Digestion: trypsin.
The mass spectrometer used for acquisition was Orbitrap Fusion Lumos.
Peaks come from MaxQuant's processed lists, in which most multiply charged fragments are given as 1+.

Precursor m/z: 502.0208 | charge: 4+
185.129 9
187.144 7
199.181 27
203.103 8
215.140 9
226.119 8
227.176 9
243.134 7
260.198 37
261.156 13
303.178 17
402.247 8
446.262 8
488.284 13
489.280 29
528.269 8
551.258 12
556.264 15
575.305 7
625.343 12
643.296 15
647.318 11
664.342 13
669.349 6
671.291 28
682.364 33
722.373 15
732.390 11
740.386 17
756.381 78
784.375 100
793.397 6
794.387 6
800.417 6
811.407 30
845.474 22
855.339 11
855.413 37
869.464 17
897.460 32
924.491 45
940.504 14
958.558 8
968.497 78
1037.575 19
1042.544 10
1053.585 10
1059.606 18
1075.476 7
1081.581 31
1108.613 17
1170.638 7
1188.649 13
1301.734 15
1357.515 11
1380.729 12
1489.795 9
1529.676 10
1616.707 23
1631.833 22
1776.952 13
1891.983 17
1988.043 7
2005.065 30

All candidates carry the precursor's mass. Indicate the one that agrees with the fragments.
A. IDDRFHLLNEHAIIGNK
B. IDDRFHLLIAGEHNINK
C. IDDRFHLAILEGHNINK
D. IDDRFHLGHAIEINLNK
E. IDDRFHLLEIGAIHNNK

IDDRFHLAILEGHNINK (C). Per candidate, the matched b and y ions number 7 for A, 12 for B, 17 for C, 9 for D and 9 for E.

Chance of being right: 0.99
Assigned peaks: 261.156 is y2, 488.284 is y4, 625.343 is y5, 682.364 is y6, 811.407 is y7, 924.491 is y8, 1037.575 is y9, 1108.613 is y10, 1776.952 is y15, 1891.983 is y16, 647.318 is b5, 784.375 is b6, 897.460 is b7, 968.497 is b8, 1081.581 is b9, 1380.729 is b12, 1631.833 is b14, 793.397 is y7-18, 794.387 is y7-17, 756.381 is a6, 869.464 is a7, 940.504 is a8, 1053.585 is a9, 2005.065 is precursor, 185.129 is int. LA, 199.181 is int. IL-28, 215.140 is int. LE-28, 227.176 is int. IL, 243.134 is int. LE, 556.264 is int. DRFH